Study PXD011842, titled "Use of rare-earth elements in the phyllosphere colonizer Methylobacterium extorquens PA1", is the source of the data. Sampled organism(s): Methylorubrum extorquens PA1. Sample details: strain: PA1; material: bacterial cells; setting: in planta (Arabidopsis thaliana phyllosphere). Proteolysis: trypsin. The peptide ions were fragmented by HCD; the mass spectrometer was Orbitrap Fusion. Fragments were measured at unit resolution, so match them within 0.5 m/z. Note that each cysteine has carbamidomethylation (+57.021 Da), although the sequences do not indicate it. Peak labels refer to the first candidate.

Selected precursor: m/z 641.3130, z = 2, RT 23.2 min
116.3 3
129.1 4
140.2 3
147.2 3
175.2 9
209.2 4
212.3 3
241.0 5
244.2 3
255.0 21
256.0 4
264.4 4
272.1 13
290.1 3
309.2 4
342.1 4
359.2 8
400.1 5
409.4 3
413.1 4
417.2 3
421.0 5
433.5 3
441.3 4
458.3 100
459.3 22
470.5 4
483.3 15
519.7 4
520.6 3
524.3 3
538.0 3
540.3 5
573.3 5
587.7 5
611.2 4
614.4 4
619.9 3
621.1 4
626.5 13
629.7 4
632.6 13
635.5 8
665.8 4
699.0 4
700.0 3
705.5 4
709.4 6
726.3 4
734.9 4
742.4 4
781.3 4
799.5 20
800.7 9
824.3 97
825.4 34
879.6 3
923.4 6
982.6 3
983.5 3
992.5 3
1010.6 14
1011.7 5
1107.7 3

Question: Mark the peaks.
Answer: 175.2 y1 | 272.1 y2 | 359.2 y3 | 458.3 y4 | 573.3 y5 | 799.5 y7 | 483.3 b4 | 709.4 b6 | 824.3 b7 | 923.4 b8 | 1010.6 b9 | 441.3 y4-17 | 781.3 y7-18 | 209.2 b2-17 | 309.2 b3-18 | 992.5 b9-18 | 632.6 precursor-18^2+ | 459.3 y4 isotope | 800.7 y7 isotope | 825.4 b7 isotope | 1011.7 b9 isotope

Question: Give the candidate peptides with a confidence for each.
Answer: [Gln->pyro-Glu]-QNTRPEDVSPR [0.99]

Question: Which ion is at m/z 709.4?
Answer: It is b6 at m/z 709.4: the first 6 residues (QNTRPE), charge 1+.

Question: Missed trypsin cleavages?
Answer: None were missed.

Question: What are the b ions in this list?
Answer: b4, b6, b7, b8 and b9.